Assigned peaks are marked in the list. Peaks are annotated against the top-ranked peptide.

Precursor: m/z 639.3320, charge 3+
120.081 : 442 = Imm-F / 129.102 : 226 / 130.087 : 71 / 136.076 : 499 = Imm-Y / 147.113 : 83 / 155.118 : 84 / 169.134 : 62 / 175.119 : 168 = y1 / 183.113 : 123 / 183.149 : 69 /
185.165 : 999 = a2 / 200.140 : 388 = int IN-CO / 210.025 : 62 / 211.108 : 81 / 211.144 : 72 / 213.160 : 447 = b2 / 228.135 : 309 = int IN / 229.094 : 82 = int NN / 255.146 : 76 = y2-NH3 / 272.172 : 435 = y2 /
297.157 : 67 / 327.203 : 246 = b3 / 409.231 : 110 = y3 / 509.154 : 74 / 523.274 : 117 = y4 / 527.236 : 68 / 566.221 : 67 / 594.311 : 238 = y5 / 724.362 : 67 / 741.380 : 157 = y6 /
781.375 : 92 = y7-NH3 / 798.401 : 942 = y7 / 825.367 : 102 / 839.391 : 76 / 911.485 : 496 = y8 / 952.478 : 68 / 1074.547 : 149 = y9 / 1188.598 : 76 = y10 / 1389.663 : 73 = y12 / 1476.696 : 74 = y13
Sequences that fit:
1) VINLSSNNYLGFANHPR (99%)
Modifications: none
Molecular formula: C85H130N26O25
Monoisotopic mass: 1914.9700 Da
Error: +2.2 ppm
Explained intensity: 81%
Protein's organism: Treponema denticola
Measured neutral mass: 1914.974 Da
Order not shown by the fragments: V1-I2, S6-N7

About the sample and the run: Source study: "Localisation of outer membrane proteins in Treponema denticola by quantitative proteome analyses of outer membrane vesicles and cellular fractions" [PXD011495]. The sample was taken from Treponema denticola ATCC 35405. Sample details: strain: ATCC 35405. Proteolysis: trypsin. Setup: Q Exactive, HCD.